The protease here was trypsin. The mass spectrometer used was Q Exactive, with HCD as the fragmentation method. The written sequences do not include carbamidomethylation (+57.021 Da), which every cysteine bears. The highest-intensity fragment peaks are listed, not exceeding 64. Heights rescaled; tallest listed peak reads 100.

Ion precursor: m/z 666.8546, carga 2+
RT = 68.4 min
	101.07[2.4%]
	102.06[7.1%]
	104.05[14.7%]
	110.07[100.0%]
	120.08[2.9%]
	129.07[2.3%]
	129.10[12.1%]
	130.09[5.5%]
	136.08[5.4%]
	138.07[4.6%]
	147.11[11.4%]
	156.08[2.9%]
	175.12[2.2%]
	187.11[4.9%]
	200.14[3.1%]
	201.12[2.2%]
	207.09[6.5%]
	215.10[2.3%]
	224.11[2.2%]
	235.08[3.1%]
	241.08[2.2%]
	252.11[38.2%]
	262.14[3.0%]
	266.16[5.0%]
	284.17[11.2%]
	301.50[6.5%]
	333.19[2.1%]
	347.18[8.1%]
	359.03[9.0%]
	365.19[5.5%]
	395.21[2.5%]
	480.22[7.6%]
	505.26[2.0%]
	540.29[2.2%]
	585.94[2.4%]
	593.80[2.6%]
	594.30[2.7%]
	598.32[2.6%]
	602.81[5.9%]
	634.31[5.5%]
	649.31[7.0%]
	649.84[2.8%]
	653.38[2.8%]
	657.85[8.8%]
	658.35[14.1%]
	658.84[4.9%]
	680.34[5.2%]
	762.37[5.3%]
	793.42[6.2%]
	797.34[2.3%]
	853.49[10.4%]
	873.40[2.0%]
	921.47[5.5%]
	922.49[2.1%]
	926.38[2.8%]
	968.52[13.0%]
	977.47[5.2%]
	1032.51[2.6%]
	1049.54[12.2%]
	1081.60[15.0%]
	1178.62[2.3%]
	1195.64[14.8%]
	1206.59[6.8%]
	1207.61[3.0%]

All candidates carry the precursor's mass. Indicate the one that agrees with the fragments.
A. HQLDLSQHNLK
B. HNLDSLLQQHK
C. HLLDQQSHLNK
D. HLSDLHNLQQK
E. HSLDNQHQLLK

B.

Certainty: high
Matched peaks:
y1 147.11
y2 284.17
y4 540.29
y5 653.38
y7 853.49
y8 968.52
y9 1081.60
y10 1195.64
y10++ 598.32
b2 252.11
b3 365.19
b4 480.22
b6 680.34
b7 793.42
b8 921.47
b9 1049.54
b10++ 593.80
y1-H2O 129.10
y1-NH3 130.09
y2-H2O 266.16
y3-NH3 395.21
y10-NH3 1178.62
b2-NH3 235.08
b3-H2O 347.18
b9-NH3 1032.51
a2 224.11
precursor-H2O++ 657.85
int. SL 201.12
immonium Q 101.07
immonium H 110.07
b10++ iso1 594.30
precursor-H2O++ iso1 658.35